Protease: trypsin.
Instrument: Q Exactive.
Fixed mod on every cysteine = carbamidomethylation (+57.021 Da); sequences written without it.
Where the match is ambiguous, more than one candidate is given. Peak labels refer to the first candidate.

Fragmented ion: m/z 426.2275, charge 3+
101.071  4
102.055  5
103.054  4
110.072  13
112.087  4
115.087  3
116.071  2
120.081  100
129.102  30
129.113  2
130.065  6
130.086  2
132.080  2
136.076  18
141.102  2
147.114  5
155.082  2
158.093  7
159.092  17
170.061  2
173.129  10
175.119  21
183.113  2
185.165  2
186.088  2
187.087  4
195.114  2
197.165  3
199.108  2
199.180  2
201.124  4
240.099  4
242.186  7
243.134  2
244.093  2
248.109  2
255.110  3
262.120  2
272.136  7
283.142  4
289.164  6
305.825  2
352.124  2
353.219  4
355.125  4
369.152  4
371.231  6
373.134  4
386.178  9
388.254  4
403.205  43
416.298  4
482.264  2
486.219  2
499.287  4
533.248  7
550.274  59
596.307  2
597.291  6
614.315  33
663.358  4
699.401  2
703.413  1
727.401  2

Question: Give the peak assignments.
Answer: y1+ +R 175.119, y2+ +N 289.164, y3+ +N 403.205, y4+ +F 550.274, y5+ +L 663.358, b2+ +KL 242.186, b3+ +E 371.231, b4+ +Q 499.287, b5+ +D 614.315, b6+ +L 727.401, y1-NH3+ 158.093, y2-NH3+ 272.136, y3-NH3+ 386.178, y4-NH3+ 533.248, b3-H2O+ 353.219, b4-NH3+ 482.264, b5-H2O+ 596.307, b5-NH3+ 597.291, a6+ 699.401, internal-LE 243.134, internal-QD 244.093, internal-FN 262.120, internal-EQD-H2O 355.125, internal-EQD 373.134, internal-LEQD 486.219, immonium Q 101.071, immonium E 102.055, immonium R-NH3 112.087, immonium F 120.081, immonium R 129.113

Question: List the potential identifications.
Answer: KLEQDLFNNR
Conf.: 0.99
Could also be: none

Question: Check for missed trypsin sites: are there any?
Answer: 1 missed, following K1.

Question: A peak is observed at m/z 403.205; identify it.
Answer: The peak at m/z 403.205 belongs to y3+, i.e. the last 3 residues (NNR), charge 1+.

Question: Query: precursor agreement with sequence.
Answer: Error +2.8 ppm vs. calculated m/z 426.2263.

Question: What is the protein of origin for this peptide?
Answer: RNA recognition motif 2 domain-containing protein (BN1205_098960, A0A125YGV3), residues 365 to 374.